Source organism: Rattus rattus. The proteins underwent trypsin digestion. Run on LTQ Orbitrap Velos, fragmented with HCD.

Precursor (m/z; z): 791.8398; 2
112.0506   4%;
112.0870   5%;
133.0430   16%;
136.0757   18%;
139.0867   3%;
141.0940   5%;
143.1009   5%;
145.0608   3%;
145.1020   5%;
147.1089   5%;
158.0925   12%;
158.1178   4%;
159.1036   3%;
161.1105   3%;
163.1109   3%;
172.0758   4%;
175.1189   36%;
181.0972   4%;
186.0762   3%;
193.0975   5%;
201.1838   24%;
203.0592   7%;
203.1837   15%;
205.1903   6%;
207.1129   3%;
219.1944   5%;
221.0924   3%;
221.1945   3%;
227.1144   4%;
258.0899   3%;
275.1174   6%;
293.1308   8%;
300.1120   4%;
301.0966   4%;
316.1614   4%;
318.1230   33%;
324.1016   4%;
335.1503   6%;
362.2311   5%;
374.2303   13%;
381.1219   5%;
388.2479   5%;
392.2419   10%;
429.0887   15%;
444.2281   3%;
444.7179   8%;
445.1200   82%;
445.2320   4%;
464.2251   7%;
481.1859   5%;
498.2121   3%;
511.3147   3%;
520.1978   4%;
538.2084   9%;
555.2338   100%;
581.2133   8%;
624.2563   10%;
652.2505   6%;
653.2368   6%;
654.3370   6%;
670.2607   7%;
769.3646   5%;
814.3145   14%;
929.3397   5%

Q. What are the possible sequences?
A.
1) [iTRAQ8plex]-SFDDSGN[Deamidated]GYC[Carbamidomethyl]R [secure, 99%]

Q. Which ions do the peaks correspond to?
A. imm R-NH3 (112.0870), imm C(cam) (133.0430), imm Y (136.0757), int. SG (145.0608), y1-NH3 (158.0925), y1 (175.1189), int. GY-CO (193.0975), int. GY (221.0924), y2-NH3 (318.1230), int. YC[Carbamidomethyl] (324.1016), y2 (335.1503), int. GYC[Carbamidomethyl] (381.1219), b1 (392.2419), y3-NH3 (481.1859), y3 (498.2121), a2 (511.3147), y4-NH3 (538.2084), y4 (555.2338), y5-NH3 (653.2368), b3 (654.3370), y5 (670.2607), b4 (769.3646), y7 (814.3145), y8 (929.3397)

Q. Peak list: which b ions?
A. b1, b3 and b4.